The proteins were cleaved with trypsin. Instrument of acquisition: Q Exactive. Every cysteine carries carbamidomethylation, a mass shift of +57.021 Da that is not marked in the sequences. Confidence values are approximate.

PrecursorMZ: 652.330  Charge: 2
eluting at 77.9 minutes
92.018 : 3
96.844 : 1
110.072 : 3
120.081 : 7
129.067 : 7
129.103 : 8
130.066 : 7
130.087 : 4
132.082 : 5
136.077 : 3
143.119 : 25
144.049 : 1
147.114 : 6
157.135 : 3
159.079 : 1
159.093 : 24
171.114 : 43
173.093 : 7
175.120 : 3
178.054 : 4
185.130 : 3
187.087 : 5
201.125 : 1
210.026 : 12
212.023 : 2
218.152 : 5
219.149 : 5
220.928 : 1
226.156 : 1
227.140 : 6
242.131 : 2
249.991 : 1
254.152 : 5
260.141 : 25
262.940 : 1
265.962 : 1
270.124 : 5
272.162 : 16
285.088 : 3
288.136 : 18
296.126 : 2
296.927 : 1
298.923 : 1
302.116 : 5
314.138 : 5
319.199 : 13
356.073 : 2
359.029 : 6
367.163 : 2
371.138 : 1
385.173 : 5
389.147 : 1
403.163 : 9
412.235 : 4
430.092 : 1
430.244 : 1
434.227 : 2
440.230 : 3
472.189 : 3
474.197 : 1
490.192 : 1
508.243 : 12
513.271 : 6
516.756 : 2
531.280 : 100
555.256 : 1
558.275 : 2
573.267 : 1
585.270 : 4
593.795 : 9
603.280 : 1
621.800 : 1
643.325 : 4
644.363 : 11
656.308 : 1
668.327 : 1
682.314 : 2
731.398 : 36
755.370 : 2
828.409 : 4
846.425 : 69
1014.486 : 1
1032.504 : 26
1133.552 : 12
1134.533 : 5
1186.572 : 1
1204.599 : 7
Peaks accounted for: 129.103 y(1)-H2O, 130.087 y(1)-NH3, 143.119 a(2), 147.114 y(1), 159.093 W immonium, 171.114 b(2), 173.093 internal AT, 201.125 y(2)-NH3, 218.152 y(2), 254.152 b(3)-H2O, 260.141 internal TW-CO, 270.124 internal TW-H2O, 272.162 b(3), 288.136 internal TW, 296.126 internal PDT-H2O, 302.116 internal WD, 314.138 internal PDT, 319.199 y(3), 371.138 internal WDS-H2O, 385.173 internal PDTA, 389.147 internal WDS, 403.163 internal TWD, 434.227 y(4), 440.230 b(4)-H2O, 508.243 y(9)-NH3 2+, 513.271 y(5)-H2O, 516.756 y(9) 2+, 531.280 y(5), 555.256 b(5)-H2O, 558.275 y(10)-H2O 2+, 573.267 b(5), 593.795 y(11)-H2O 2+, 643.325 precursor-H2O 2+, 644.363 y(6), 731.398 y(7), 755.370 b(7)-H2O, 828.409 y(8)-H2O, 846.425 y(8), 1014.486 y(9)-H2O, 1032.504 y(9), 1133.552 y(10), 1186.572 y(11)-H2O, 1204.599 y(11)
Call: VATWDSIPDTAK (99%)
Theoretical neutral mass: 1302.6456 Da
Precursor neutral mass: 1302.645 Da